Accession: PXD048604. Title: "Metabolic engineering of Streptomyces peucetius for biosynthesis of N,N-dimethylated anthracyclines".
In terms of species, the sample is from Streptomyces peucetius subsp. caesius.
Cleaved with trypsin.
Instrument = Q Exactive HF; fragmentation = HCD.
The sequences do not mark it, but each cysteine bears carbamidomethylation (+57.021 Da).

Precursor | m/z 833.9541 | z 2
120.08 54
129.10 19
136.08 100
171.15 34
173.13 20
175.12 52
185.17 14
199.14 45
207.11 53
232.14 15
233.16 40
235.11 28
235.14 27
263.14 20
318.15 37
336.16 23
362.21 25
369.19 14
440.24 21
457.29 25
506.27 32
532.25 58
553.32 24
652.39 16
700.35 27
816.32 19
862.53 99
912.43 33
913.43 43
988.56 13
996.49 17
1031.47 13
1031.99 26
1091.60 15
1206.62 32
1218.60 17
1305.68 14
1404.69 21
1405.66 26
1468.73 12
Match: VVYVDNDPIVLAHGR
Est. probability: 0.99
Elemental formula: C75H119N21O22
Precursor error: +5.9 ppm
Intensity explained: 45%
Bonds covered: 11 of 14
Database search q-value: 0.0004
Protein: SAM-dependent methyltransferase (OGH68_01875, A0ABY6I050)
Position in protein: 101-115
Species: Streptomyces peucetius
Observed mass: 1665.894 Da
Marked peaks:
Y immonium: 136.08
a2: 171.15
y1: 175.12
b2: 199.14
y2: 232.14
VY-28 internal: 235.14
VY internal: 263.14
b3: 362.21
y3: 369.19
y4: 440.24
y5: 553.32
y6: 652.39
y8: 862.53
y10: 1091.60
y11: 1206.62
y12: 1305.68